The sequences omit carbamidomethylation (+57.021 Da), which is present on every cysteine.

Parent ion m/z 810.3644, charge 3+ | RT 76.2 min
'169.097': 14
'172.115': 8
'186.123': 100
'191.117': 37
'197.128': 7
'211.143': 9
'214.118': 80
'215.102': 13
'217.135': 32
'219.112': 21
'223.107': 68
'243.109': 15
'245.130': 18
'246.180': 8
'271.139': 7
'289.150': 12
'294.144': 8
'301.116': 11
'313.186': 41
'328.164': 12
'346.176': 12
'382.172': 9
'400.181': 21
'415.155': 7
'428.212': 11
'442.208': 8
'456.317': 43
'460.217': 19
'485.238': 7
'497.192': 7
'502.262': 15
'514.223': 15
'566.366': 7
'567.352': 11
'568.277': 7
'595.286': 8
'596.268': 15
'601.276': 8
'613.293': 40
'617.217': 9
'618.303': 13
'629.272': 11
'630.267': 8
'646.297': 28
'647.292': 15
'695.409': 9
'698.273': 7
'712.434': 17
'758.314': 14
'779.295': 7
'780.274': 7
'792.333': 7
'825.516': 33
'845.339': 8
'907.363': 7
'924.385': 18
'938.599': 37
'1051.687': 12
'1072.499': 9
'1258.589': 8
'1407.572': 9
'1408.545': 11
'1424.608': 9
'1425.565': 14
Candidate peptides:
1. NVVDGQPFTNWYDNGSNQVAFG (prob. 90%)
PTMs: none
Termini: one end was not made by the enzyme
Residues whose order the peaks leave open: N1-V2, P7-N10, Y12-V19, F21-G22
Ion assignments: y2 at 223.107; y3 at 294.144; b2 at 214.118; b3 at 313.186; b4 at 428.212; b5 at 485.238; b6 at 613.293; b10 at 1072.499; b11 at 1258.589; b6-H2O at 595.286; b6-NH3 at 596.268; a2 at 186.123; internal-DGQ at 301.116; internal-PFT-H2O at 328.164; internal-PFT at 346.176; internal-VDGQ at 400.181; internal-PFTN at 460.217; internal-PFTNW at 646.297

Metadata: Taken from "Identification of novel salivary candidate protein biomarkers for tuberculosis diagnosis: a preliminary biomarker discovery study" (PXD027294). The sample was sourced from Homo sapiens. Recorded for this sample: material: saliva. Digestion enzyme: trypsin. Setup: Q Exactive, HCD.